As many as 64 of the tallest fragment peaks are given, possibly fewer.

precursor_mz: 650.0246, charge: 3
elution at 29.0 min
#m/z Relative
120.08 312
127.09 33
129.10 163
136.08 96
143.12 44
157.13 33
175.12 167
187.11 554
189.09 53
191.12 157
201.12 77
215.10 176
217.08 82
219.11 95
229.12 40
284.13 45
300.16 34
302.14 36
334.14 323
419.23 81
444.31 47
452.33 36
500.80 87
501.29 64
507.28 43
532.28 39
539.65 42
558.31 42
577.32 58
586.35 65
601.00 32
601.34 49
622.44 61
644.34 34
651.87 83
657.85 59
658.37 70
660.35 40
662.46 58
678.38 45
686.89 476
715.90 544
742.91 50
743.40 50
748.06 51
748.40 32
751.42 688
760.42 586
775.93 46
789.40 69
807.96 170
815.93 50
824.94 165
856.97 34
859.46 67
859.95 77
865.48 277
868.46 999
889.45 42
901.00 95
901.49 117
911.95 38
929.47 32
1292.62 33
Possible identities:
1) FADIAGAMGKNIERLSVR [90%]
Monoisotopic mass: 1947.0360 Da; Backbone bonds with an ion: 8 of 17; Protein: 1,3-propanediol dehydrogenase (DEACI_0773, A0A8S0VVU0); Protein positions: 304-321; Observed mass: 1947.052 Da; Residues whose order the peaks leave open: G6-A7, G9-V17
Annotation: y14++ 751.42, y13++ 715.90, b3+ 334.14, imm(F) 120.08, y16++ 865.48, y15++ 807.96, y1+ 175.12, a2+ 191.12, b2+ 219.11, y17++ 901.00, y11++ 651.87, y10++ 586.35, y16+++ 577.32, y14-NH3++ 742.91, y17+++ iso1 601.34, y16-NH3++ 856.97, p-NH3+++ 644.34, int ADI 300.16, y17+++ 601.00

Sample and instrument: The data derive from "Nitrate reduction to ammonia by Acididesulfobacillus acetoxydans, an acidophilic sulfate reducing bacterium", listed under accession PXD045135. Organism(s): Acididesulfobacillus acetoxydans. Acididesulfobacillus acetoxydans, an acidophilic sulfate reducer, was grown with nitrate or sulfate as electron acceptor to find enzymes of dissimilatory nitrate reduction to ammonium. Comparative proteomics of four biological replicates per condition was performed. The sample: strain: DSM 29876; material: cells; medium: anoxic basal medium with glycerol and yeast extract; time: mid-exponential phase; treatment: sulfate as electron acceptor (20 mM sulfate). Enzyme: trypsin. Acquisition: HCD on Orbitrap Exploris 480.